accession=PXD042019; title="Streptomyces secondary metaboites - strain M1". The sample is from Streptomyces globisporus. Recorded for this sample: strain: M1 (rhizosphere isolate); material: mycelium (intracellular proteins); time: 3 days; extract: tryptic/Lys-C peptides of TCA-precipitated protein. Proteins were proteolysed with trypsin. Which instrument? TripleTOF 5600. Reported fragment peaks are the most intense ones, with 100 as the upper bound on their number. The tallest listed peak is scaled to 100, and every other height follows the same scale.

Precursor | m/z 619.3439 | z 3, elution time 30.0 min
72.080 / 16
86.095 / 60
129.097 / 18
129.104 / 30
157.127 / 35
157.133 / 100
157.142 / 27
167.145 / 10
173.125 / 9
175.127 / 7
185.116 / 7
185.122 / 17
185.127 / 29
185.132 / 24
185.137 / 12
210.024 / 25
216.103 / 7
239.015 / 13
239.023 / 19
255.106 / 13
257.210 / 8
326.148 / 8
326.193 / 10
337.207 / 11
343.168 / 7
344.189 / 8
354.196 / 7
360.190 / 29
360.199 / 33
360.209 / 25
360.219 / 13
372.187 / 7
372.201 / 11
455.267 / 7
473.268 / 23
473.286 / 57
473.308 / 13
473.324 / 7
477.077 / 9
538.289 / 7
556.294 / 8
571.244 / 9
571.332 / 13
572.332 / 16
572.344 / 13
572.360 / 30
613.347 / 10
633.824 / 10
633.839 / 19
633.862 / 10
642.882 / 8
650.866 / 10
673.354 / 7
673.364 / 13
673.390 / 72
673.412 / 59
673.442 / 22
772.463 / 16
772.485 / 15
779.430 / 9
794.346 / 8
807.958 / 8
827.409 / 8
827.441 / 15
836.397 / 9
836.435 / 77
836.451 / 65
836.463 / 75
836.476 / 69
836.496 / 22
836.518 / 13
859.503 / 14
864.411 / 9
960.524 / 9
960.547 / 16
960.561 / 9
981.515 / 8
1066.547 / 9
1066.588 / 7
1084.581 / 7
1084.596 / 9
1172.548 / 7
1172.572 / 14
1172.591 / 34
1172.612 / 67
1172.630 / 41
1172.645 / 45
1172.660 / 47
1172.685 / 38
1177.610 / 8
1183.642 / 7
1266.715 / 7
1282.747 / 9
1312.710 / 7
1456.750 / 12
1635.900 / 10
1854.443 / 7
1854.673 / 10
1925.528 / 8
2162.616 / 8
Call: ALGGTGVKPDTSVTVLGQR [0.99]
Modified residues: none; Formula: C79H138N24O27; Calculated mass: 1855.0163 Da; Bonds covered: 13 of 18; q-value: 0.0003; Stretches of unproven order: A1-L2, T5-V7, G17-R19
Labelled peaks:
360.20,y3
473.29,y4
572.34,y5
673.39,y6
337.21,y6^2
772.46,y7
859.50,y8
960.55,y9
538.29,y10^2
1172.63,y11
650.87,y12^2
779.43,y15^2
807.96,y16^2
836.45,y17^2
185.13,b2
1084.58,b12
1183.64,b13
343.17,y3-NH3
827.44,y17-H2O^2
1066.55,b12-H2O
633.84,b14-H2O^2
157.13,a2
613.35,p-H2O^3
72.08,imm(V)
86.10,imm(L/I)